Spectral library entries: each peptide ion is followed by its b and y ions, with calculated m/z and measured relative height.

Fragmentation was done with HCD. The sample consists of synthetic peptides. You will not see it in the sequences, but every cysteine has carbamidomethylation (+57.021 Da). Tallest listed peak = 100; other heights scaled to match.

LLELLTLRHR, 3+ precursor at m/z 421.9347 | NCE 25
175.119|3 (y1+)
227.175|7 (b2+)
341.709|1 (y5++)
356.218|1 (b3+)
398.251|3 (y6++)
454.793|13 (y7++)
519.314|100 (y8++)
575.856|42 (y9++)

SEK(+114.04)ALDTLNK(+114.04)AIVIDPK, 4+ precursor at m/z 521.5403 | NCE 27
147.113|10 (y1+)
217.082|12 (b2+)
244.166|100 (y2+)
286.176|4 (y5++)
322.174|3 (b5++)
359.193|8 (y3+)
379.688|3 (b6++)
430.211|3 (b7++)
443.565|3 (b10+++)
459.220|7 (b3+)
472.277|31 (y4+)
530.257|11 (b4+)
556.327|8 (y9++)
571.345|52 (y5+)
612.869|3 (y10++)
643.341|18 (b5+)
663.393|5 (y11++)
664.844|7 (b10++)
684.429|27 (y6+)
700.362|23 (b11++)
720.906|9 (y12++)
755.466|11 (y7+)
756.904|14 (b12++)
758.368|8 (b6+)
806.439|5 (b13++)
859.416|13 (b7+)
972.500|4 (b8+)

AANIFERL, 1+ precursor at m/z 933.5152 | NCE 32
143.081|8 (b2+)
257.124|100 (b3+)
288.203|54 (y2+)
370.208|62 (b4+)
417.246|8 (y3+)
517.277|21 (b5+)
564.314|12 (y4+)
646.320|12 (b6+)
677.398|21 (y5+)
802.421|46 (b7+)

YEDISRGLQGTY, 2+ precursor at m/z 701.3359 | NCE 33
182.081|81 (y1+)
283.129|32 (y2+)
293.113|66 (b2+)
340.150|7 (y3+)
408.140|74 (b3+)
468.209|5 (y4+)
521.224|3 (b4+)
531.764|4 (b9++)
560.275|3 (b10++)
610.799|3 (b11++)
764.357|18 (b6+)
794.416|12 (y7+)
821.379|18 (b7+)
881.448|81 (y8+)
934.463|45 (b8+)
994.532|36 (y9+)
1062.521|59 (b9+)
1109.559|100 (y10+)
1119.543|29 (b10+)
1220.591|12 (b11+)
1238.601|19 (y11+)

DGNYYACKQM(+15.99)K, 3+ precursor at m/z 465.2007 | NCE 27
147.113|17 (y1+)
173.056|37 (b2+)
275.655|10 (y4++)
287.099|17 (b3+)
294.148|5 (y2+)
355.670|16 (y5++)
391.188|100 (y6++)
422.207|8 (y3+)
450.162|4 (b4+)
472.720|95 (y7++)
550.302|9 (y4+)
554.252|89 (y8++)
611.273|65 (y9++)
639.784|81 (y10++)
710.332|18 (y5+)
781.370|26 (y6+)
944.433|16 (y7+)

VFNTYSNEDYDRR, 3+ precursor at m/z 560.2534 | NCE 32
166.114|4 (y2++)
175.119|11 (y1+)
247.144|11 (b2+)
305.159|2 (y4++)
331.220|24 (y2+)
361.187|1 (b3+)
362.672|2 (y5++)
484.215|2 (y7++)
527.731|14 (y8++)
609.263|21 (y9++)
659.787|27 (y10++)
716.808|100 (y11++)
790.342|43 (y12++)
1054.455|4 (y8+)

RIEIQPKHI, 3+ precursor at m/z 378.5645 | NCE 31
132.102|7 (y1+)
200.121|1 (b3++)
247.658|3 (y4++)
269.161|54 (y2+)
270.192|18 (b2+)
397.256|5 (y3+)
399.235|100 (b3+)
494.309|17 (y4+)
501.796|1 (b8++)
512.319|38 (b4+)
640.378|6 (b5+)
737.430|2 (b6+)
865.525|8 (b7+)

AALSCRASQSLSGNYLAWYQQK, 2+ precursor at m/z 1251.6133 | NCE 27
275.171|27 (y2+)
403.230|33 (y3+)
566.293|100 (y4+)
659.329|5 (b6+)
702.338|5 (b14++)
730.366|13 (b7+)
752.373|83 (y5+)
783.870|22 (b15++)
817.398|9 (b8+)
823.410|67 (y6+)
840.412|13 (b16++)
875.931|17 (b17++)
936.494|20 (y7+)
945.457|26 (b9+)
968.970|14 (b18++)
1032.489|8 (b10+)
1050.502|10 (b19++)
1080.518|9 (y18++)
1099.557|16 (y8+)
1114.531|8 (b20++)
1124.034|11 (y19++)
1145.573|47 (b11+)
1178.561|7 (b21++)
1180.576|11 (y20++)
1213.600|5 (y9+)
1232.605|22 (b12+)
1270.621|17 (y10+)
1289.627|8 (b13+)
1357.654|21 (y11+)
1403.670|17 (b14+)
1470.738|5 (y12+)
1557.770|9 (y13+)
1566.733|24 (b15+)
1679.817|50 (b16+)
1750.854|55 (b17+)
1772.860|7 (y15+)
1936.933|40 (b18+)

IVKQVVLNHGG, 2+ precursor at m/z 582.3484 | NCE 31
133.061|1 (y2+)
213.160|22 (b2+)
270.120|29 (y3+)
341.255|6 (b3+)
384.163|19 (y4+)
412.225|1 (y8++)
469.313|22 (b4+)
476.272|100 (y9++)
497.247|21 (y5+)
516.322|7 (b9++)
525.806|21 (y10++)
544.832|4 (b10++)
568.382|16 (b5+)
596.315|36 (y6+)
667.450|6 (b6+)
695.383|35 (y7+)
780.534|3 (b7+)
823.442|34 (y8+)
894.577|5 (b8+)
951.537|31 (y9+)
1050.605|3 (y10+)

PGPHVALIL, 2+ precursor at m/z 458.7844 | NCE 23
132.102|29 (y1+)
245.186|18 (y2+)
280.153|4 (b6++)
336.695|39 (b7++)
389.193|3 (b4+)
393.237|26 (b8++)
488.262|9 (b5+)
559.299|10 (b6+)
672.383|100 (b7+)
785.467|42 (b8+)